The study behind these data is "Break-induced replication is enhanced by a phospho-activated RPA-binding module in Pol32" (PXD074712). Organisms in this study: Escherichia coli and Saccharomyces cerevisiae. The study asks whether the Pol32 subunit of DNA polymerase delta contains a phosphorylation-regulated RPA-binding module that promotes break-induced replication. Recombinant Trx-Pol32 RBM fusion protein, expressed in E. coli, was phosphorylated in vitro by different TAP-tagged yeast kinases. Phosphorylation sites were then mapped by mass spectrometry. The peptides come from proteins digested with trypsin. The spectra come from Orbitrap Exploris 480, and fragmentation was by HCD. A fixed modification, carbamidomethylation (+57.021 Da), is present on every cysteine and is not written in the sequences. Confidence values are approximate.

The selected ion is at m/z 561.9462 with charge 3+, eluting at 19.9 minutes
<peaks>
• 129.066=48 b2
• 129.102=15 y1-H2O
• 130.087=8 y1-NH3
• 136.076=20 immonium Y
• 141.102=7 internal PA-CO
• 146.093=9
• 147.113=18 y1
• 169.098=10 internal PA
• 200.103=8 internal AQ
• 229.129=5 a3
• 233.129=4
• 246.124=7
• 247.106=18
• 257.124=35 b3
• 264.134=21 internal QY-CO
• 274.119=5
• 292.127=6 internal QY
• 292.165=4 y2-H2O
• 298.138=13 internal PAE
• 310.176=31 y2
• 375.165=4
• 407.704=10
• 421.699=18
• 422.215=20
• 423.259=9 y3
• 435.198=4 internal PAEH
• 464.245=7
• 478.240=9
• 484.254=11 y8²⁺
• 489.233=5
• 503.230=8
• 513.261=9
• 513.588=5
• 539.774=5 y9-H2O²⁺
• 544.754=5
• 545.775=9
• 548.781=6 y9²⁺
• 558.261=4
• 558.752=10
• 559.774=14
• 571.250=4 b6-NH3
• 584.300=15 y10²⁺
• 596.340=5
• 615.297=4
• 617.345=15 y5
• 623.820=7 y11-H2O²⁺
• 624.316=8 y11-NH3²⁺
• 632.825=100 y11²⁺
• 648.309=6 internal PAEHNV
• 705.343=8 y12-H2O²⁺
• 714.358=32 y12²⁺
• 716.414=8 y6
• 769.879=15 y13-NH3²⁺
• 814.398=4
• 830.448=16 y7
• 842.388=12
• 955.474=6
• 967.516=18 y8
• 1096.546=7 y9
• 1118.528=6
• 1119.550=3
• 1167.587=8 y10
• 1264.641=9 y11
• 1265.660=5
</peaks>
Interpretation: GAQYPAEHNVGHLYK
Assignment confidence: 99%
Mods: none
Monoisotopic mass: 1682.8165 Da
Intensity explained: 71%
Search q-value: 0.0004
Observed mass: 1682.817 Da
Order not shown by the fragments: G1-A2, G11-H12